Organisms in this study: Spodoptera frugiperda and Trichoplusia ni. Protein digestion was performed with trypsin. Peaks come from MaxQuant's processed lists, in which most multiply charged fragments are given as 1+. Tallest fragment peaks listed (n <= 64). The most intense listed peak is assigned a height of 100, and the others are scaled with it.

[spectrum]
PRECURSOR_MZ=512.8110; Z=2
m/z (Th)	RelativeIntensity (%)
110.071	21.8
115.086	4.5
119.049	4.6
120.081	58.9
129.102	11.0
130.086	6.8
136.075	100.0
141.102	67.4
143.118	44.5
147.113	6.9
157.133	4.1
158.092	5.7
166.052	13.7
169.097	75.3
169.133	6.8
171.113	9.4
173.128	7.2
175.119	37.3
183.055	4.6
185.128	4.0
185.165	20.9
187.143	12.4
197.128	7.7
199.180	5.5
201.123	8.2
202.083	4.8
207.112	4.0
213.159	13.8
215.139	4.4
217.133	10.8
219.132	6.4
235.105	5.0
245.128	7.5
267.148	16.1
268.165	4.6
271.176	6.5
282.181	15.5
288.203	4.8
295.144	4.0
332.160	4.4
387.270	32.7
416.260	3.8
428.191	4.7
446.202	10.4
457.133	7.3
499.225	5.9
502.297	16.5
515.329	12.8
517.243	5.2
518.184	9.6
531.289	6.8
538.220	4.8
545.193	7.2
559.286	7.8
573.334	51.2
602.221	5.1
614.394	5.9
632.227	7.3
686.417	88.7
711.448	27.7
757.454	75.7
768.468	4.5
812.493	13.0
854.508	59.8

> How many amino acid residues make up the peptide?
10 amino acid residues.

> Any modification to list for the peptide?
Negative.

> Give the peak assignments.
175.119 y1, 288.203 y2, 387.270 y3, 502.297 y4, 573.334 y5, 686.417 y6, 757.454 y7, 854.508 y8, 171.113 b2, 268.165 b3, 158.092 y1-NH3, 271.176 y2-NH3, 143.118 a2, 282.181 internal-LPA

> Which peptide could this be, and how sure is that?
- GLPALADVLR 0.99

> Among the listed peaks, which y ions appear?
y1, y2, y3, y4, y5, y6, y7 and y8.

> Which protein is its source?
SFRICE_014771 (SFRICE_014771, A0A2H1WTX7, Spodoptera frugiperda), residues 428 to 437; it is shared, with other genes numbering 1.

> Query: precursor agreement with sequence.
-0.2 ppm, based on a calculated m/z of 512.8111.

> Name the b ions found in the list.
b2 and b3.